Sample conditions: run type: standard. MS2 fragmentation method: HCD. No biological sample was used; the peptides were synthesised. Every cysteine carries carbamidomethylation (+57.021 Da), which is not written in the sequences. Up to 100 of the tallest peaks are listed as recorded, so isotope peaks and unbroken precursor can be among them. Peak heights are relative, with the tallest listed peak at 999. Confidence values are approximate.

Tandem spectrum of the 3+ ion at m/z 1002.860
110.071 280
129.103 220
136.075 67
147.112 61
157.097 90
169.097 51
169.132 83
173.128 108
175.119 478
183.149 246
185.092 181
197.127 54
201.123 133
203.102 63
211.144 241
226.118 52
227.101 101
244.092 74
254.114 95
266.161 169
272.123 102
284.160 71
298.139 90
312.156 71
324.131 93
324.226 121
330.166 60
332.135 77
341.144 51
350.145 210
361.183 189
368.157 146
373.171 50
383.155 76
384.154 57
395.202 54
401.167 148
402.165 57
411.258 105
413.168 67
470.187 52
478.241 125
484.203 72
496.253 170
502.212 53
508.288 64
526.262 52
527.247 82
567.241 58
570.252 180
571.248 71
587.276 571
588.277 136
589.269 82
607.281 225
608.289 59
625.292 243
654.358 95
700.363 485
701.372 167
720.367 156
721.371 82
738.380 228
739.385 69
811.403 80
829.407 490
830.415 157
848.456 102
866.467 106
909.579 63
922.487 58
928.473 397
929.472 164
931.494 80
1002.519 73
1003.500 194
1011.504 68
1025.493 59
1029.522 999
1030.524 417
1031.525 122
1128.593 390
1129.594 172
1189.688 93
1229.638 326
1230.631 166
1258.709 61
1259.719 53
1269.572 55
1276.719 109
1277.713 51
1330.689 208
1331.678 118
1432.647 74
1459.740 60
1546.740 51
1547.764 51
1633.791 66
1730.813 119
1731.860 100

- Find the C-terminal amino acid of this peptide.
  Arginine (R).

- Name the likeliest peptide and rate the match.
  ETHKELKPLLSPSSETTVTVELPEADR - 0.99

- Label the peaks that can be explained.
  y1 (175.119), y3 (361.183), y5 (587.276), y6 (700.363), y7 (829.407), y8 (928.473), y9 (1029.522), y10 (1128.593), y11 (1229.638), y12 (1330.689), y13 (1459.740), y14 (1546.740), y15 (1633.791), b3 (368.157), b4 (496.253), b5 (625.292), b6 (738.380), b7 (866.467), b10 (1189.688), b11 (1276.719), y5-NH3 (570.252), y7-H2O (811.403), y9-H2O (1011.504), b3-H2O (350.145), b4-H2O (478.241), b5-H2O (607.281), b6-H2O (720.367), b7-H2O (848.456), b11-H2O (1258.709), b17-NH3++ (931.494), a2 (203.102), int SP-CO (157.097), int LS-CO (173.128), int PL-CO (183.149), int SP (185.092), int LS (201.123), int PL (211.144), int PE (227.101), int SPS-H2O (254.114), int HK (266.161), int SPS (272.123), int PEA (298.139), int TVE-H2O (312.156), int PLL (324.226), int TVE (330.166), int HKE (395.202), int PSSE (401.167), int PLLS (411.258), int PEAD (413.168), int PSSET (502.212), int HKEL (508.288), imm. H (110.071), y5 iso1 (588.277), b5-H2O iso1 (608.289), y6 iso1 (701.372), b6-H2O iso1 (721.371), b6 iso1 (739.385), y7 iso1 (830.415), y8 iso1 (929.472), y9 iso1 (1030.524), y9 iso2 (1031.525), y10 iso1 (1129.594), y11 iso1 (1230.631), b11-H2O iso1 (1259.719), b11 iso1 (1277.713)

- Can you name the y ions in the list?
  y1, y3, y5, y6, y7, y8, y9, y10, y11, y12, y13, y14 and y15.